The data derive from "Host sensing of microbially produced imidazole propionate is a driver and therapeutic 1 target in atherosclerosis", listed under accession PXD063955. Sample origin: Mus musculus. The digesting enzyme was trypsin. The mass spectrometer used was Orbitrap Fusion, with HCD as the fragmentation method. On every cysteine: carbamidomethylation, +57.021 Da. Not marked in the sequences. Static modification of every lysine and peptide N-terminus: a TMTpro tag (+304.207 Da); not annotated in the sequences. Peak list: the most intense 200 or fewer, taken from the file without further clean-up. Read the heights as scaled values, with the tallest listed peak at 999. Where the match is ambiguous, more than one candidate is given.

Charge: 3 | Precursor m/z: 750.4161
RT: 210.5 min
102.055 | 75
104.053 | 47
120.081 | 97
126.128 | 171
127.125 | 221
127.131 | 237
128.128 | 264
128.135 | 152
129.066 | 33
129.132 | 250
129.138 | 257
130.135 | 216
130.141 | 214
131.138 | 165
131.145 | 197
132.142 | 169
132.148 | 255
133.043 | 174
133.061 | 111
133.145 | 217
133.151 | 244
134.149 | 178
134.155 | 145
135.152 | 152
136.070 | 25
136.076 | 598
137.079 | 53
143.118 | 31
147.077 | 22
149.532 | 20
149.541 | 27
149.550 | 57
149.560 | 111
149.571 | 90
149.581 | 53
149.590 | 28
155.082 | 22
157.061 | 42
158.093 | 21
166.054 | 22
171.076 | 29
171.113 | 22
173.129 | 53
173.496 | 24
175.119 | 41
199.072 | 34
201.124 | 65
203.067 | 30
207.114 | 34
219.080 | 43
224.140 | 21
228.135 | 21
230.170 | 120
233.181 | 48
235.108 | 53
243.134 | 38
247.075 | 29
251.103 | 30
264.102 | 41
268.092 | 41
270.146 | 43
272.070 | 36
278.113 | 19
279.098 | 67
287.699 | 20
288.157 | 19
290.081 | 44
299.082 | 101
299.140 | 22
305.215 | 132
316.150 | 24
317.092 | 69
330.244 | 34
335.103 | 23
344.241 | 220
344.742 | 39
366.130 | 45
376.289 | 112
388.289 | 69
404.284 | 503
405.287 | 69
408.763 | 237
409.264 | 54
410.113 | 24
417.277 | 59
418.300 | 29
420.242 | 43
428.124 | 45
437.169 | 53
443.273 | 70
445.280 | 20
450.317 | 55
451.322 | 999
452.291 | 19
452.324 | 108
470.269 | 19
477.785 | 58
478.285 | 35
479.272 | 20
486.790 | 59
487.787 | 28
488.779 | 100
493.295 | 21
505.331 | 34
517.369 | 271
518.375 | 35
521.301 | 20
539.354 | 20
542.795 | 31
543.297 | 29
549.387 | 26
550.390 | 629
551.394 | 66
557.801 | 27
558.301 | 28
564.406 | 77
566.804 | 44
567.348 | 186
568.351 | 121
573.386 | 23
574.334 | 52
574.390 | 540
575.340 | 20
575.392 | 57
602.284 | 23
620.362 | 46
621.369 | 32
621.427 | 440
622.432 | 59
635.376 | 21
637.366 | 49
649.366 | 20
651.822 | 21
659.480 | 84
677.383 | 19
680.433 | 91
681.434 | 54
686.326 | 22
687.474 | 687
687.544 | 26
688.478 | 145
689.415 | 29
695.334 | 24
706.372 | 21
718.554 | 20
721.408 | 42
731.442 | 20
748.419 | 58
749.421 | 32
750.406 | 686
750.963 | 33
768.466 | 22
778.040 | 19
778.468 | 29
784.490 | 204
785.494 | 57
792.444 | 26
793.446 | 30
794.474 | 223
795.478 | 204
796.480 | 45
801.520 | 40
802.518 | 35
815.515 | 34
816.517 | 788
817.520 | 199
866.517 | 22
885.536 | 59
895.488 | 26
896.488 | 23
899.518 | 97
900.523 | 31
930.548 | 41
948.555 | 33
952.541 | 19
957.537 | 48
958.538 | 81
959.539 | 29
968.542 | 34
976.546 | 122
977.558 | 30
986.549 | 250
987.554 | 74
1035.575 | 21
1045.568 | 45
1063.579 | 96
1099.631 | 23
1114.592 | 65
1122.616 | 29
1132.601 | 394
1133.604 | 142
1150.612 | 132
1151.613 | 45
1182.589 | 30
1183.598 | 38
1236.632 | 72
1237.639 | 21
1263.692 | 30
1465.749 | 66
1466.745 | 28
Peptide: VIGIECSSISDYAVK (99%)
Modified residues: only the fixed ones; Formula: C87[13C]14H167N19[15N]4O31S; Calculated mass: 2248.2270 Da; Explained intensity: 68%; Bond coverage: 14 of 14; Precursor neutral mass: 2248.226 Da; Order not shown by the fragments: none
Explained peaks: immonium E = 102.055, reporter ion = 126.128, reporter ion = 127.125, reporter ion = 127.131, reporter ion = 128.128, reporter ion = 128.135, reporter ion = 129.132, reporter ion = 129.138, reporter ion = 130.135, reporter ion = 130.141, reporter ion = 131.138, reporter ion = 131.145, reporter ion = 132.142, reporter ion = 132.148, immonium C(cam) = 133.043, reporter ion = 133.145, reporter ion = 133.151, reporter ion = 134.149, reporter ion = 134.155, reporter ion = 135.152, immonium Y = 136.076, immonium Y isotope = 137.079, int IG-CO = 143.118, int IG = 171.113, int SI-CO = 173.129, int SI = 201.124, int SD = 203.067, int YA-CO = 207.114, int YA = 235.108, int IE = 243.134, int DY-CO = 251.103, int SSI-H2O = 270.146, int EC-H2O = 272.070, int DY = 279.098, int SSI = 288.157, int EC = 290.081, intact tag = 305.215, int ISD = 316.150, int CSS-H2O = 317.092, int CSS = 335.103, int SDY = 366.130, a1 = 376.289, b1 = 404.284, b1 isotope = 405.287, int SDYA = 437.169, y1 = 451.322, y1 isotope = 452.324, b2 = 517.369, b2 isotope = 518.375, y2 = 550.390, y2 isotope = 551.394, b3 = 574.390, b3 isotope = 575.392, y3 = 621.427, y3 isotope = 622.432, a4 = 659.480, b4 = 687.474, b4 isotope = 688.478, y4 = 784.490, y4 isotope = 785.494, b5 = 816.517, b5 isotope = 817.520, y5 = 899.518, y5 isotope = 900.523, a6 = 948.555, b6-H2O = 958.538, b6-H2O isotope = 959.539, y6-H2O = 968.542, b6 = 976.546, b6 isotope = 977.558, y6 = 986.549, y6 isotope = 987.554, b7-H2O = 1045.568, b7 = 1063.579, y7 = 1099.631, a8 = 1122.616, b8-H2O = 1132.601, b8-H2O isotope = 1133.604, b8 = 1150.612, b8 isotope = 1151.613, b9 = 1263.692, b11 = 1465.749, b11 isotope = 1466.745